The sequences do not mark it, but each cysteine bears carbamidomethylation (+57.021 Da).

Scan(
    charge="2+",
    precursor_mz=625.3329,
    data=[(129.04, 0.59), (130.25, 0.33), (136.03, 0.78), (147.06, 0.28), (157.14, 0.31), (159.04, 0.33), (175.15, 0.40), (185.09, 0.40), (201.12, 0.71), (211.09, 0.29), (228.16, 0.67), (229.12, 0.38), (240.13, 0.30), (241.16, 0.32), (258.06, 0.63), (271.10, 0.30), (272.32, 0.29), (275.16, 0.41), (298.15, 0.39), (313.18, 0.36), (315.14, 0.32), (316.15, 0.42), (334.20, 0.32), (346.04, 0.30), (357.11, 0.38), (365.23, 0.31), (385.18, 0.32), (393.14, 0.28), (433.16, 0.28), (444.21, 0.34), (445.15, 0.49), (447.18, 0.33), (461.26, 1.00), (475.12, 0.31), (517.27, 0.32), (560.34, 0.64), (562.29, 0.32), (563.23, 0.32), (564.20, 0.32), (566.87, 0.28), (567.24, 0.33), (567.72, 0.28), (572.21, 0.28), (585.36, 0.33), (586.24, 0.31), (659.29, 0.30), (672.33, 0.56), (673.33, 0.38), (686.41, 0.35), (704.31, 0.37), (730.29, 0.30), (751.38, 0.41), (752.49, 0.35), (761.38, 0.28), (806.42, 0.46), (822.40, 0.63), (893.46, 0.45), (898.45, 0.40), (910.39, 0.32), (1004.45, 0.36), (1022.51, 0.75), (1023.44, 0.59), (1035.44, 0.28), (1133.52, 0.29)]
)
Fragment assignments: 147.06: y1 | 275.16: y2 | 461.26: y3 | 560.34: y4 | 659.29: y5 | 806.42: y6 | 893.46: y7 | 1022.51: y8 | 228.16: b2 | 357.11: b3 | 444.21: b4 | 129.04: y1-H2O | 1133.52: y9-NH3 | 566.87: y9-H2O^2 | 211.09: b2-NH3 | 672.33: b6-H2O | 761.38: a7 | 159.04: W immonium | 1023.44: y8 13C
Peptide: VQESFVVWQK
Certainty: 0.99
Modified residues: none; Formula: C59H88N14O16; Share of listed intensity explained: 35%; Bond coverage: 8 of 9; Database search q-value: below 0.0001; Taxon: Trichodesmium erythraeum; Order not fixed by the main ion series: V1-Q2

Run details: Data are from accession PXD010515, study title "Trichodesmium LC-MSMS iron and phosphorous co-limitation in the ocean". Biological source: Trichodesmium erythraeum IMS101. The sample: strain: IMS101. Digestion protease: trypsin. Tandem mass spectra were obtained on Orbitrap Fusion. Fragment masses are of low resolution, good to about 0.5 m/z.